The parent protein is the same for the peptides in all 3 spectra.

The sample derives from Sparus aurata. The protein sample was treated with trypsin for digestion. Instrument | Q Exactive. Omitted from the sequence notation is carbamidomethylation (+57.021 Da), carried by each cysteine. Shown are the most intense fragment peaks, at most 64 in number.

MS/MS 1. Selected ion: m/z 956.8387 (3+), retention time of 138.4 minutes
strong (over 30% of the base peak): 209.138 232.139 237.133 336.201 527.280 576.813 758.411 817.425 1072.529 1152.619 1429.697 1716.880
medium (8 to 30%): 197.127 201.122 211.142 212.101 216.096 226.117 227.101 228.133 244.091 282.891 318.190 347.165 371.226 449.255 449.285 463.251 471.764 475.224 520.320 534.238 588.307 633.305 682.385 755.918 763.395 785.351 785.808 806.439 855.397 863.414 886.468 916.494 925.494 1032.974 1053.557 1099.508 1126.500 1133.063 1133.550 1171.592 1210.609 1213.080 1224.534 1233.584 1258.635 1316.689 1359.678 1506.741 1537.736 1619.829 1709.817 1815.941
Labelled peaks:
* 232.139 = y_2 +GR
* 347.165 = y_3 +D
* 475.224 = y_5 +GA
* 588.307 = y_6 +L
* 758.411 = y_8 +GL
* 886.468 = y_9 +Q
* 1072.529 = y_11 +DA
* 1171.592 = y_12 +V
* 1258.635 = y_13 +S
* 1359.678 = y_14 +T
* 1506.741 = y_15 +F
* 1619.829 = y_16 +L
* 1716.880 = y_17 +P
* 1815.941 = y_18 +V
* 1210.609 = y_24++
* 1316.689 = y_26++ +VL
* 237.133 = b_2 +HV
* 336.201 = b_3 +V
* 449.285 = b_4 +L
* 520.320 = b_5 +A
* 925.494 = b_9
* 463.251 = b_9++
* 1053.557 = b_10 +Q
* 527.280 = b_10++
* 1152.619 = b_11 +V
* 576.813 = b_11++
* 318.190 = b_3-H2O
* 209.138 = a_2
* 197.127 = int. VP
* 211.142 = int. PL
* 212.101 = int. PN
* 228.133 = int. QV
* 244.091 = int. GAD
* 534.238 = int. PNGHQ
* 633.305 = int. PNGHQV
Ranked matches:
1) HVVLAPNGHQVPLFTSVDAQGLLGADGR | 99%

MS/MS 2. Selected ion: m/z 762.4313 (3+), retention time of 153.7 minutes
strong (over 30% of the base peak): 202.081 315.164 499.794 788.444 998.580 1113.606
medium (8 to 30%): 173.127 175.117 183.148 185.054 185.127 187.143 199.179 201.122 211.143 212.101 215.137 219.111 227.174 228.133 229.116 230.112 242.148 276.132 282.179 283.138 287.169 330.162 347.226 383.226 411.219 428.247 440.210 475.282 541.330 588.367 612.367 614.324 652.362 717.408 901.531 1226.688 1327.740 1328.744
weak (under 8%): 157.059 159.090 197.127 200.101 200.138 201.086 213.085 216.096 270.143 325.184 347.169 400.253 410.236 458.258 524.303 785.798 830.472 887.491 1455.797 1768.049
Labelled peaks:
* 347.226 = y_3 +SIK
* 475.282 = y_4 +Q
* 588.367 = y_5 +L
* 717.408 = y_6 +E
* 788.444 = y_7 +A
* 901.531 = y_8 +L
* 998.580 = y_9 +P
* 499.794 = y_9++
* 1113.606 = y_10 +D
* 1226.688 = y_11 +L
* 1327.740 = y_12 +T
* 1455.797 = y_14 +GA
* 202.081 = b_2 +SN
* 315.164 = b_3 +L
* 428.247 = b_4 +L
* 541.330 = b_5 +L
* 612.367 = b_6 +A
* 830.472 = b_8 +FA
* 887.491 = b_9 +G
* 458.258 = y_4-NH3
* 185.054 = b_2-NH3
* 410.236 = b_4-H2O
* 411.219 = b_4-NH3
* 524.303 = b_5-NH3
* 287.169 = a_3
* 400.253 = a_4
* 173.127 = int. SI-CO
* 183.148 = int. PL-CO
* 185.127 = int. LA
* 187.143 = int. TL-CO
* 197.127 = int. TL-H2O
* 199.179 = int. LL-CO
* 200.101 = int. AGA
* 200.138 = int. NL-CO
* 201.086 = int. AE
* 201.122 = int. SI
* 211.143 = int. PL
* 212.101 = int. GAT-H2O
* 213.085 = int. DP
* 215.137 = int. TL
* 216.096 = int. QS
* 219.111 = int. AF
* 227.174 = int. LL
* 228.133 = int. NL
* 229.116 = int. LD
* 230.112 = int. GAT
* 242.148 = int. LQ
* 276.132 = int. FAG
* 282.179 = int. PLA
* 330.162 = int. TLD
* 347.169 = int. AFAG
* 652.362 = int. PLAELQ
* 1328.744 = y_12 isotope
Ranked matches:
1) SNLLLAFAGATLDPLAELQSIK | 99%

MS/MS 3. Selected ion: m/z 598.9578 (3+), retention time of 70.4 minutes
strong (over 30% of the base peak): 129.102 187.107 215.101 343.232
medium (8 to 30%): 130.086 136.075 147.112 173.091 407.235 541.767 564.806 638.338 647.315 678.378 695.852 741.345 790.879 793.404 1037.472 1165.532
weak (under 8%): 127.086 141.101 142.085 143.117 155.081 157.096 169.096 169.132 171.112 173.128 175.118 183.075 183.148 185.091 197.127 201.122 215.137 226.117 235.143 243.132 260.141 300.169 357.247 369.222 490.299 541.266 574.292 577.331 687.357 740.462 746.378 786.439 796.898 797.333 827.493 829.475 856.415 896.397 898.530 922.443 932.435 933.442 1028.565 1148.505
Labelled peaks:
* 147.112 = y_1 +K
* 343.232 = y_3 +PV
* 490.299 = y_4 +F
* 577.331 = y_5 +S
* 678.378 = y_6 +T
* 793.404 = y_7 +D
* 922.443 = y_8 +E
* 1037.472 = y_9 +D
* 1165.532 = y_10 +Q
* 647.315 = y_11++ +K
* 741.345 = y_13++ +GM
* 790.879 = y_14++ +V
* 215.101 = b_2 +DV
* 129.102 = y_1-H2O
* 130.086 = y_1-NH3
* 1148.505 = y_10-NH3
* 187.107 = a_2
* 157.096 = int. VG
* 169.132 = int. PV-CO
* 197.127 = int. PV
* 260.141 = int. MK
Ranked matches:
1) DVVGMKQDEDTSFPVK | 99%

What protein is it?
Clustered mitochondria protein homolog (si:ch211-166a6.5, A0A671VX12).

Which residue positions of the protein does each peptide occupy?
DVVGMKQDEDTSFPVK (26-41), SNLLLAFAGATLDPLAELQSIK (77-98), HVVLAPNGHQVPLFTSVDAQGLLGADGR (527-554).

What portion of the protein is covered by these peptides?
66 of the 1405 residues, or 5%.